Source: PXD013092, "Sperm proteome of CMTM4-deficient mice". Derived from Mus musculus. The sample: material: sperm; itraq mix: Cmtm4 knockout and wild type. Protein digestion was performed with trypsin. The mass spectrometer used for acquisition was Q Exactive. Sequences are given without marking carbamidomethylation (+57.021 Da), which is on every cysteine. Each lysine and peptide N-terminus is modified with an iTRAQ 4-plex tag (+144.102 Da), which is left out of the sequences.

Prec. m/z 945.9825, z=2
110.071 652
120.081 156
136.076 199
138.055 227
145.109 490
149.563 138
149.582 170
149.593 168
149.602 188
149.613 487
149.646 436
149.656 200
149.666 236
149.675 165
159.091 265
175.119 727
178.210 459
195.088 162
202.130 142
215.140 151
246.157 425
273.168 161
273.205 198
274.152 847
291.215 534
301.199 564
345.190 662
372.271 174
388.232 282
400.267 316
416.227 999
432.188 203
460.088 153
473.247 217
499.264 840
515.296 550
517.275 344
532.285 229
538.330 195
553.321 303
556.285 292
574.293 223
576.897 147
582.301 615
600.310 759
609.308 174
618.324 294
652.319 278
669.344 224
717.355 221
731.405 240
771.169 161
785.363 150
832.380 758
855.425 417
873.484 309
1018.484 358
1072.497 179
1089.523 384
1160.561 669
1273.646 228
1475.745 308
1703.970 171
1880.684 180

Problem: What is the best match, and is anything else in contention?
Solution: EAATTIAAYWHGTQAR
Conf.: 0.99

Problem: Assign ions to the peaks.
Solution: 110.071 -> immonium H, 136.076 -> immonium Y, 145.109 -> cleaved tag, 159.091 -> immonium W, 175.119 -> y1, 195.088 -> internal HG, 215.140 -> internal TI, 246.157 -> y2, 274.152 -> b1, 345.190 -> b2, 388.232 -> a3, 416.227 -> b3, 499.264 -> b4-18, 517.275 -> b4, 532.285 -> y5, 600.310 -> b5-18, 618.324 -> b5, 652.319 -> y6-17, 669.344 -> y6, 731.405 -> b6, 855.425 -> y7, 873.484 -> b8, 1018.484 -> y8, 1072.497 -> y9-17, 1089.523 -> y9, 1160.561 -> y10, 1273.646 -> y11, 1475.745 -> y13